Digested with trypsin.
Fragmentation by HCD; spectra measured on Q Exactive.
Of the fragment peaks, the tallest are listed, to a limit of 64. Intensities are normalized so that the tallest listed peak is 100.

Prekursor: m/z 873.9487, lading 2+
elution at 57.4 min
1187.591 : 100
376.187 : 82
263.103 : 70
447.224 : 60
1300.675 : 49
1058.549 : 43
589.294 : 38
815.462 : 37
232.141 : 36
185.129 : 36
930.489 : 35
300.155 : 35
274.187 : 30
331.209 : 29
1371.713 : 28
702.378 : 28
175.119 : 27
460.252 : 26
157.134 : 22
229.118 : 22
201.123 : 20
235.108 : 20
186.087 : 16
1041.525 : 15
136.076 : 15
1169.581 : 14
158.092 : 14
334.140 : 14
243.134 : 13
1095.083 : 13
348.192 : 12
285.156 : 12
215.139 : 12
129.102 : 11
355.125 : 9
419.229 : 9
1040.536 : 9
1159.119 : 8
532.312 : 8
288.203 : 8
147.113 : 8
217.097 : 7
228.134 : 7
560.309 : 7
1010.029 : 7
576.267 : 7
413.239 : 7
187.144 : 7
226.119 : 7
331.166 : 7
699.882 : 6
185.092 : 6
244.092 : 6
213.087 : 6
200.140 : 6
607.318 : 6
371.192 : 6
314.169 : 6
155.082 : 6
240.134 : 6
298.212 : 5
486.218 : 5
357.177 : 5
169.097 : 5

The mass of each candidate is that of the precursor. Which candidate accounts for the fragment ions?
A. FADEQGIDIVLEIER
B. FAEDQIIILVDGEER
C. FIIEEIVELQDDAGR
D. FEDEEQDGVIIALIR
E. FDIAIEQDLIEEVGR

E, peptide FDIAIEQDLIEEVGR. Compare the matched b and y ions: 2 for A, 2 for B, 2 for C, 2 for D and 16 for E.

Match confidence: 99%
Assignments: [(157.134, "int. IA-CO"), (158.092, "y1-NH3"), (175.119, "y1"), (185.129, "int. IA"), (201.123, "int. DI-CO"), (215.139, "int. IE-CO"), (229.118, "int. DI"), (232.141, "y2"), (235.108, "a2"), (243.134, "int. IE"), (244.092, "int. QD"), (263.103, "b2"), (298.212, "int. IAI"), (300.155, "int. DIA"), (314.169, "int. AIE"), (331.209, "y3"), (348.192, "a3"), (357.177, "int. QDL"), (371.192, "int. IEQ"), (376.187, "b3"), (413.239, "int. DIAI"), (419.229, "a4"), (447.224, "b4"), (460.252, "y4"), (486.218, "int. IEQD"), (532.312, "a5"), (560.309, "b5"), (589.294, "y5"), (702.378, "y6"), (815.462, "y7"), (930.489, "y8"), (1040.536, "y9-H2O"), (1041.525, "y9-NH3"), (1058.549, "y9"), (1169.581, "y10-H2O"), (1187.591, "y10"), (1300.675, "y11"), (1371.713, "y12")]